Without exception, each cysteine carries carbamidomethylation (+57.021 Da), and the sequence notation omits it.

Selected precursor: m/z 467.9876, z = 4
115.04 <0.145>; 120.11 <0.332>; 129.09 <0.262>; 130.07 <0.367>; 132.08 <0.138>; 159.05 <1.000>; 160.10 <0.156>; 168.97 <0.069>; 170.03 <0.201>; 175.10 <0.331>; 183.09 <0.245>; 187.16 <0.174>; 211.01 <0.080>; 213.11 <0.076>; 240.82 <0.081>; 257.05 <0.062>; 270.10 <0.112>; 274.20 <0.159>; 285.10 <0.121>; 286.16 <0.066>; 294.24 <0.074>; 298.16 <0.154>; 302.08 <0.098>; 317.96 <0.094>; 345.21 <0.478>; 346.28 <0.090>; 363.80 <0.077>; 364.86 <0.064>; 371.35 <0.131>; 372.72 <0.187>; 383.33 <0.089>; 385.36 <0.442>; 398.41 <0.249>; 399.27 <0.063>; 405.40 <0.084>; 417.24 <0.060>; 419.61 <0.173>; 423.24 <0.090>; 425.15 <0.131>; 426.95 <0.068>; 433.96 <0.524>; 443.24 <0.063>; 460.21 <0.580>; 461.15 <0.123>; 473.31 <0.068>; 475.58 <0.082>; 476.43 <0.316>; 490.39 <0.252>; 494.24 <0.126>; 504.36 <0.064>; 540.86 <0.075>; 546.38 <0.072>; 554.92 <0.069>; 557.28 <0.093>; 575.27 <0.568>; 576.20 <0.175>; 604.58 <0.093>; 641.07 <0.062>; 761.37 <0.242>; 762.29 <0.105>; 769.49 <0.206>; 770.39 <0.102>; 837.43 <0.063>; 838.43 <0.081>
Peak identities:
* 175.10 = y1 +R
* 274.20 = y2 +V
* 345.21 = y3 +A
* 460.21 = y4 +D
* 575.27 = y5 +D
* 761.37 = y6 +W
* 504.36 = b4
* 769.49 = b7 +HGA
* 385.36 = b7^2+
* 433.96 = b8^2+ +P
* 490.39 = b9^2+ +I
* 554.92 = b10^2+ +E
* 443.24 = y4-NH3
* 557.28 = y5-H2O
* 120.11 = immonium F
* 159.05 = immonium W
* 461.15 = y4 isotope
* 576.20 = y5 isotope
* 762.29 = y6 isotope
* 770.39 = b7 isotope
ID: FKLDHGAPIEWDDAVR
Estimated probability: 99%
PTMs: none
Molecular formula: C85H125N23O25
Share of listed intensity explained: 52%
Observed mass: 1867.921 Da

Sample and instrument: Species listed for the study: Rhizobium sp. Leaf68 and Sphingomonas sp. Leaf257. Peptides were produced with trypsin as the protease. Acquired on Orbitrap Fusion with HCD. MS2 resolution: low (0.5 m/z tolerance).